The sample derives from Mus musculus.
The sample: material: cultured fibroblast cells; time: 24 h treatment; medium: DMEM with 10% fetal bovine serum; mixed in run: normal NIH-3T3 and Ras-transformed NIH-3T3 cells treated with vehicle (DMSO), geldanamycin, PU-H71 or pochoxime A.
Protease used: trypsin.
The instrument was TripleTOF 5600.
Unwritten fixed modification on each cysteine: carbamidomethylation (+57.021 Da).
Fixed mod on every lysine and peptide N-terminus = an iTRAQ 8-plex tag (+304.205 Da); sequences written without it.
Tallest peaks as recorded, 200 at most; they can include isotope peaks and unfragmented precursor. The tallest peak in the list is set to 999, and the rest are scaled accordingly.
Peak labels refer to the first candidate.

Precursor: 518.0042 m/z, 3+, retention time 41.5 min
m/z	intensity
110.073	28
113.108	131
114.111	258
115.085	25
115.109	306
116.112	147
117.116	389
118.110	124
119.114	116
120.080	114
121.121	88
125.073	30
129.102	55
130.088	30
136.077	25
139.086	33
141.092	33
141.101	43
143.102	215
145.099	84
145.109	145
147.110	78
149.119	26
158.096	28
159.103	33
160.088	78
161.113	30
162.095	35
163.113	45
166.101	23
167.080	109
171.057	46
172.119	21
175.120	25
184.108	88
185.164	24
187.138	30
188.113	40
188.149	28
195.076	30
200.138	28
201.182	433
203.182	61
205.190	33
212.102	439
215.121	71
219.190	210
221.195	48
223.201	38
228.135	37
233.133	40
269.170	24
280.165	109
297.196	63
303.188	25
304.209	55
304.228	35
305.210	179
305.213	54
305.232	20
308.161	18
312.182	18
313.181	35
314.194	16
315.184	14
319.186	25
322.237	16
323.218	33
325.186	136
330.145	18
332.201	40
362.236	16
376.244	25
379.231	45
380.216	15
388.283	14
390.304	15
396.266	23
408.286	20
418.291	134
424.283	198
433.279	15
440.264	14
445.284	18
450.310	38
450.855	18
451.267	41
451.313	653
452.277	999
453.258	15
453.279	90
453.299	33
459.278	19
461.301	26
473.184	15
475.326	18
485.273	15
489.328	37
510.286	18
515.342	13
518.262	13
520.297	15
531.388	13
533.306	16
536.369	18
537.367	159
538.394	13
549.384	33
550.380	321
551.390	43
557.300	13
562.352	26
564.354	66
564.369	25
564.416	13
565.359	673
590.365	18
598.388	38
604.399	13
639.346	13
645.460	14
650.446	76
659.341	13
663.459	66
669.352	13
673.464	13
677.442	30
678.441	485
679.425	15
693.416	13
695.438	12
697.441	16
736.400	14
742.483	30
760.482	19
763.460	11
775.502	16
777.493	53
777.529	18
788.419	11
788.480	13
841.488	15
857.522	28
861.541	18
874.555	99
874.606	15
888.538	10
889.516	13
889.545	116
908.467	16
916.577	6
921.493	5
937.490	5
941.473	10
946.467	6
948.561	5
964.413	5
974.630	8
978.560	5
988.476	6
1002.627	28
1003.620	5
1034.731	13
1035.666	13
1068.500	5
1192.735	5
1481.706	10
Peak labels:
mz,ion
451.31,y1 +K
550.38,y2 +V
663.46,y3 +I
777.49,y4 +N
874.56,y5 +P
452.28,b1 +F
565.36,b2 +I
678.44,b3 +I
775.50,b4 +P
889.55,b5 +N
1002.63,b6 +I
760.48,y4-NH3
857.52,y5-NH3
424.28,a1
537.37,a2
650.45,a3
861.54,a5
974.63,a6
184.11,internal PN-CO
212.10,internal PN
325.19,internal IPN
305.21,cleaved tag
113.11,reporter ion
114.11,reporter ion
115.11,reporter ion
116.11,reporter ion
117.12,reporter ion
118.11,reporter ion
119.11,reporter ion
121.12,reporter ion
453.28,b1 isotope
Peptide call: FIIPNIVK
Assignment confidence: 0.99
Close rivals: none found
Modified residues: only the fixed ones
Monoisotopic mass: 1551.0010 Da
Mass error: -6.6 ppm
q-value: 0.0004
Observed mass: 1550.991 Da
Order not shown by the fragments: none